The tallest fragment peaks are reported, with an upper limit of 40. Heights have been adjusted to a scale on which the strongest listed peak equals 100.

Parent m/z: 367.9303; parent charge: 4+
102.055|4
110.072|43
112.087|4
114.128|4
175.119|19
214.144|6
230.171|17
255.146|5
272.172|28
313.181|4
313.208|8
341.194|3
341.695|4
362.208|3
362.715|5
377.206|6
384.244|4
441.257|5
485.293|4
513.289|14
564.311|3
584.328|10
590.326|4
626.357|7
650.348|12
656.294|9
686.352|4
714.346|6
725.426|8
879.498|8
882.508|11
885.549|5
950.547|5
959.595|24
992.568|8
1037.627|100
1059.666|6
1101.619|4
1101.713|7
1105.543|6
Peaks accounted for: 102.055 = immonium E | 110.072 = immonium H | 112.087 = immonium R-NH3 | 175.119 = y1 | 230.171 = tag ion | 255.146 = y2-NH3 | 272.172 = y2 | 377.206 = b1 | 384.244 = b2-CH4SO | 513.289 = b3-CH4SO | 650.348 = b4-CH4SO | 656.294 = y5 | 686.352 = a4 | 714.346 = b4
Proposed sequence: [TMT6plex]-M[Oxidation]AEHVSC[Carbamidomethyl]HPR
Estimated confidence: 0.99
Modifications: a TMT 6/10/11-plex tag on the N-terminus, oxidation on M1 and carbamidomethylation on C7 | Molecular formula: C57[13C]4H98N19[15N]O18S2 | Precursor mass error: +0.5 ppm | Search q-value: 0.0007 | Source protein: Lysophosphatidic acid receptor 2 (LPAR2, Q9HBW0) | Location: 219-228 | Measured neutral mass: 1467.692 Da

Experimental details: Sample: Homo sapiens. Experimental condition: material: esophageal biopsy; multiplexed: Barrett's esophagus, paired adjacent normal and non-Barrett's control biopsies. The enzyme used for digestion was trypsin. Recorded on Q Exactive HF-X. Fragment peaks have been charge-reduced to 1+ wherever their charge could be determined.